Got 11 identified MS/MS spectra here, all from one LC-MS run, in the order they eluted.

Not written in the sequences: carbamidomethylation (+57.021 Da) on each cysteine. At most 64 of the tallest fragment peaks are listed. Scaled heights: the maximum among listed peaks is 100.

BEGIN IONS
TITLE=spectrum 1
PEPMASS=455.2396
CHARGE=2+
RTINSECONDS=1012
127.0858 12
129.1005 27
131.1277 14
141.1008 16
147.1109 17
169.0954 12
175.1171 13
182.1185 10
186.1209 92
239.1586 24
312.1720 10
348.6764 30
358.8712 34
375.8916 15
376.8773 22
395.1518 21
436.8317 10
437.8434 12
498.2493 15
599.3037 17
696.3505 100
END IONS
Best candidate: NVPTWHR (firm, 99%)
Mods: none; Error: +3.3 ppm; Matched intensity: 53%; Backbone bonds with an ion: 5 of 6; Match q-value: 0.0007
Annotated peaks: 175.1171: y1 | 186.1209: a2 | 312.1720: y2 | 348.6764: y5++ | 498.2493: y3 | 599.3037: y4 | 696.3505: y5

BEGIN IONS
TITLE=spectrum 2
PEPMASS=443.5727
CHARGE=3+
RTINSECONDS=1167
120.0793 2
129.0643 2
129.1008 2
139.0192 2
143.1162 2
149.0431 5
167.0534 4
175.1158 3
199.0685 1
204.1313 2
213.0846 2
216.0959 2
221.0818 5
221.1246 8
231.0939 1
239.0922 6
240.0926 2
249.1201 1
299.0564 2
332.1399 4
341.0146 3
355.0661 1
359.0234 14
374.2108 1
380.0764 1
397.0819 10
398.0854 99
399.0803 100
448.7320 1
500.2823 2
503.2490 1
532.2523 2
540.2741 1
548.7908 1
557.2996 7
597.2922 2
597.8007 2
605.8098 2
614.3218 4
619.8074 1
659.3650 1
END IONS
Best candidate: TNNLNRLEAQR (good, 90%)
Mods: none; Error: +0.5 ppm; Matched intensity: 8%; Backbone bonds with an ion: 6 of 10; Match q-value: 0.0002
Annotated peaks: 175.1158: y1 | 199.0685: b2-NH3 | 216.0959: b2 | 374.2108: y3 | 500.2823: y8++ | 503.2490: y4 | 548.7908: y9-NH3++ | 557.2996: y9++ | 605.8098: y10-NH3++ | 614.3218: y10++

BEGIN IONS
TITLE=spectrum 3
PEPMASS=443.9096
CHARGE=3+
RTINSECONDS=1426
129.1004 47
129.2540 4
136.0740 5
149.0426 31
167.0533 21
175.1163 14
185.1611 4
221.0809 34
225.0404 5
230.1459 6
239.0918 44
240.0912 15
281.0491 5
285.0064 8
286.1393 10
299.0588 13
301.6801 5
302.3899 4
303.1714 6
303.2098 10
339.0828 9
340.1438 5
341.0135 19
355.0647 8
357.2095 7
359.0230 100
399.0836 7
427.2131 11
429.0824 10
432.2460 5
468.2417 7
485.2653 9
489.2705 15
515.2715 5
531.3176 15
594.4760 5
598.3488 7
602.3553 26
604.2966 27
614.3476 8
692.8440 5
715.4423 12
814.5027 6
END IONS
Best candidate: KIDQLQDSVQR (good, 90%)
Mods: none; Error: +1.6 ppm; Matched intensity: 15%; Backbone bonds with an ion: 7 of 10; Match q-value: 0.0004
Annotated peaks: 175.1163: y1 | 303.1714: y2 | 357.2095: b3 | 468.2417: b4-NH3 | 485.2653: b4 | 489.2705: y4 | 598.3488: b5 | 604.2966: y5
Another precursor seems to contribute: TKEGVVLAVEKR/3 at m/z 443.60, with 230.1459: b2 | 303.2098: y2 | 515.2715: b5 | 531.3176: y4 | 602.3553: y5 | 814.5027: y7

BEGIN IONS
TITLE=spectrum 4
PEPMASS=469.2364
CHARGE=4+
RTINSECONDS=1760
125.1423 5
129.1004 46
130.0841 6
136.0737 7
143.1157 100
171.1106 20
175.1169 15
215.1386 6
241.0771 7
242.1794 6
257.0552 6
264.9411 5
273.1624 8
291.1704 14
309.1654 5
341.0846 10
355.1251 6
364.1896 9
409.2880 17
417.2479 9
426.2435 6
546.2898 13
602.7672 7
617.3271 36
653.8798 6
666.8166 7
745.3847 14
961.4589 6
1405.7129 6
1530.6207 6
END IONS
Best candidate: GLEELKNESEQAENKR (good, 90%)
Mods: none; Error: -0.7 ppm; Matched intensity: 58%; Backbone bonds with an ion: 9 of 15; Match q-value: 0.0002
Annotated peaks: 143.1157: a2 | 171.1106: b2 | 175.1169: y1 | 309.1654: y5++ | 364.1896: y6-H2O++ | 417.2479: y3 | 546.2898: y4 | 602.7672: y10++ | 617.3271: y5 | 666.8166: y11++ | 745.3847: y6 | 961.4589: y8

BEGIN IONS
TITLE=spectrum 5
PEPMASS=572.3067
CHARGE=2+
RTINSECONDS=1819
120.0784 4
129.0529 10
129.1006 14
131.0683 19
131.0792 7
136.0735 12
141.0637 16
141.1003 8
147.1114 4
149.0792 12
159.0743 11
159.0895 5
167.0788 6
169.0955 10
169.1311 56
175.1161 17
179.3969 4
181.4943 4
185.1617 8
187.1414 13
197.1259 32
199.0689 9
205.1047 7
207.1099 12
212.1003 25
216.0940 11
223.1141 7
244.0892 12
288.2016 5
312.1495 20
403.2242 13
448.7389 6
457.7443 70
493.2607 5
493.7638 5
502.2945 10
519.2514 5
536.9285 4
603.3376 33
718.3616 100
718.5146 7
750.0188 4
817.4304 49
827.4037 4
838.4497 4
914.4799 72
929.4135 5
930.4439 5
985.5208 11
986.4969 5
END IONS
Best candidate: ASAPVDTVVER (firm, 99%)
Mods: none; Error: +5.0 ppm; Matched intensity: 72%; Backbone bonds with an ion: 8 of 10; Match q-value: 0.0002
Annotated peaks: 131.0792: a2 | 141.0637: b2-H2O | 141.1003: int(AP-CO) | 159.0743: b2 | 169.0955: int(AP) | 169.1311: int(PV-CO) | 175.1161: y1 | 197.1259: int(PV) | 212.1003: b3-H2O | 312.1495: int(PVD) | 403.2242: y3 | 448.7389: y8-H2O++ | 457.7443: y8++ | 493.2607: y9++ | 493.7638: y9++ iso1 | 502.2945: y4 | 603.3376: y5 | 718.3616: y6 | 817.4304: y7 | 914.4799: y8 | 985.5208: y9

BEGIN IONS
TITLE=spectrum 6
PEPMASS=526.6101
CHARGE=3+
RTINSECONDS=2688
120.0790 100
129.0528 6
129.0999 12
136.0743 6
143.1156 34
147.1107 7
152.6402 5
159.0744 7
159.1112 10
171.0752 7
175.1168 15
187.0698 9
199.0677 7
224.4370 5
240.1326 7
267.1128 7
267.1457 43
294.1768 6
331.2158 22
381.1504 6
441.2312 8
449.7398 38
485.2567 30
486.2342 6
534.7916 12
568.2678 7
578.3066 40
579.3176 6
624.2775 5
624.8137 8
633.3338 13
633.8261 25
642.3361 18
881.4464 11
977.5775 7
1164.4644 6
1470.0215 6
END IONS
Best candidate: FFQSVAPGGLAGDRR (firm, 99%)
Mods: none; Error: -1.6 ppm; Matched intensity: 67%; Backbone bonds with an ion: 7 of 14; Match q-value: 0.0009
Annotated peaks: 120.0790: immonium F | 175.1168: y1 | 267.1457: a2 | 331.2158: y2 | 441.2312: y9-NH3++ | 449.7398: y9++ | 485.2567: y10++ | 486.2342: y4-NH3 | 534.7916: y11++ | 578.3066: y12++ | 633.3338: y13-H2O++ | 633.8261: y13-NH3++ | 642.3361: y13++ | 881.4464: y9-NH3

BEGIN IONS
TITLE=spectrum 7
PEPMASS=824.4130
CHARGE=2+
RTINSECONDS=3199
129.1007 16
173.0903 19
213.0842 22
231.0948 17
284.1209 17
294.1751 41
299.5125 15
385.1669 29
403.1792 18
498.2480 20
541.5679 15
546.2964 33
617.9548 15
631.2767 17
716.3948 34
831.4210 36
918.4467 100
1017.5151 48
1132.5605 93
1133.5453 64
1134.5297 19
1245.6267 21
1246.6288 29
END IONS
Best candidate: ATETIDVSDAVGSNIR (firm, 99%)
Mods: none; Error: +0.2 ppm; Matched intensity: 75%; Backbone bonds with an ion: 8 of 15; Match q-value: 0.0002
Annotated peaks: 173.0903: b2 | 213.0842: int(TE-H2O) | 231.0948: int(TE) | 284.1209: b3-H2O | 385.1669: b4-H2O | 403.1792: b4 | 498.2480: b5-H2O | 546.2964: y5 | 631.2767: b6 | 716.3948: y7 | 831.4210: y8 | 918.4467: y9 | 1017.5151: y10 | 1132.5605: y11 | 1245.6267: y12 | 1246.6288: y12 iso1

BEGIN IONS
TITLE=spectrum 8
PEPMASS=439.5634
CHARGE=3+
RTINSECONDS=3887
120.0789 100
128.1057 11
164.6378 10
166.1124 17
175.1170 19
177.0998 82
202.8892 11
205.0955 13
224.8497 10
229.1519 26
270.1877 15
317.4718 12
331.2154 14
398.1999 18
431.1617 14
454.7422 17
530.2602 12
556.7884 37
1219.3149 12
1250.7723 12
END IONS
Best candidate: GFGFITFTDRR (good, 90%)
Mods: none; Error: +0.8 ppm; Matched intensity: 71%; Backbone bonds with an ion: 5 of 10; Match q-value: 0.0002
Annotated peaks: 120.0789: immonium F | 166.1124: y2++ | 175.1170: y1 | 177.0998: a2 | 205.0955: b2 | 331.2154: y2 | 398.1999: y6++ | 454.7422: y7++ | 530.2602: y4-NH3 | 556.7884: y9++

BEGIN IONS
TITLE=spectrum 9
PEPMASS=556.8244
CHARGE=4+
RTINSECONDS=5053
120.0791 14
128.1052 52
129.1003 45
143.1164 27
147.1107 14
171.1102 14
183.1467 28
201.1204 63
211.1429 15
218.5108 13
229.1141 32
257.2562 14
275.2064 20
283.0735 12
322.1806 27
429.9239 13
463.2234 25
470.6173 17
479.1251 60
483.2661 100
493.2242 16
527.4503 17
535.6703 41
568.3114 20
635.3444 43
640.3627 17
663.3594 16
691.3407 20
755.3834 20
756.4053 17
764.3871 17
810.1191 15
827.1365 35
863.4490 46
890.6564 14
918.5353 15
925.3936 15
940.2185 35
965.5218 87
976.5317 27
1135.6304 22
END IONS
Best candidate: VEIAHIAELIGLPLDHVEKK (good, 90%)
Mods: none; Error: +2.6 ppm; Matched intensity: 45%; Backbone bonds with an ion: 8 of 19; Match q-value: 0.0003
Annotated peaks: 129.1003: y1-H2O | 147.1107: y1 | 201.1204: a2 | 229.1141: b2 | 275.2064: y2 | 322.1806: int(IAH) | 463.2234: int(PLDH) | 483.2661: y8++ | 640.3627: y5 | 863.4490: b8 | 965.5218: y8 | 976.5317: b9 | 1135.6304: y10

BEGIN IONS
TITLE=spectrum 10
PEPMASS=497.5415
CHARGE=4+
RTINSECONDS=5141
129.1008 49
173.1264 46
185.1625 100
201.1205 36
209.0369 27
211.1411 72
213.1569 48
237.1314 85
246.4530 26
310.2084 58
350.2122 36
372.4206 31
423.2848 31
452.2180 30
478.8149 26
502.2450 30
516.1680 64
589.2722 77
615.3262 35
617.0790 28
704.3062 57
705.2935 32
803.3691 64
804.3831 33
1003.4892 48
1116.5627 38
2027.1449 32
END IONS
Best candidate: VIVHPLVLLSIVDHYNR (good, 90%)
Mods: none; Error: -2.3 ppm; Matched intensity: 50%; Backbone bonds with an ion: 8 of 16; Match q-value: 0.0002
Annotated peaks: 185.1625: a2 | 213.1569: b2 | 310.2084: int(PLV) | 350.2122: int(IVH) | 452.2180: y3 | 502.2450: y8++ | 589.2722: y4 | 615.3262: y10++ | 704.3062: y5 | 803.3691: y6 | 1003.4892: y8 | 1116.5627: y9

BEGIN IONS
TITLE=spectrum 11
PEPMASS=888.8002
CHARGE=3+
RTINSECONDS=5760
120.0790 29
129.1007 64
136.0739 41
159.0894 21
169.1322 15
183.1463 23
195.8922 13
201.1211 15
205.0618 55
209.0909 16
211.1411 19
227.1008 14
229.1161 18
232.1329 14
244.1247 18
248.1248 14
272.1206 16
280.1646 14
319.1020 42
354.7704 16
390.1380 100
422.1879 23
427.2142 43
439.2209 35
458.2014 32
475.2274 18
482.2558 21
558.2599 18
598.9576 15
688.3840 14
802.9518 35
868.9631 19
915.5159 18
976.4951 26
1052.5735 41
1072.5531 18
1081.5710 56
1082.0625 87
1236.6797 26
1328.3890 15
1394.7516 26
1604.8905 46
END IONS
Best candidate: M(ox)GNALPLTDMPLGTAIHNIEITLGR (good, 90%)
Mods: oxidation on M1; Error: +0.5 ppm; Matched intensity: 49%; Backbone bonds with an ion: 12 of 24; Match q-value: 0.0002
Annotated peaks: 205.0618: b2 | 232.1329: y2 | 319.1020: b3 | 390.1380: b4 | 427.2142: int(PLTD) | 439.2209: b5-CH4SO | 688.3840: y6 | 802.9518: y15++ | 915.5159: y8 | 976.4951: y18++ | 1052.5735: y9 | 1072.5531: y20-H2O++ | 1081.5710: y20++ | 1236.6797: y11 | 1394.7516: y13 | 1604.8905: y15

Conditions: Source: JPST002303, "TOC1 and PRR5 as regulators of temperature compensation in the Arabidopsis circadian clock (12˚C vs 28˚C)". The sample was prepared from Arabidopsis thaliana. Protease for the digest: trypsin. Fragment spectra were generated by HCD and measured on Orbitrap Exploris 480.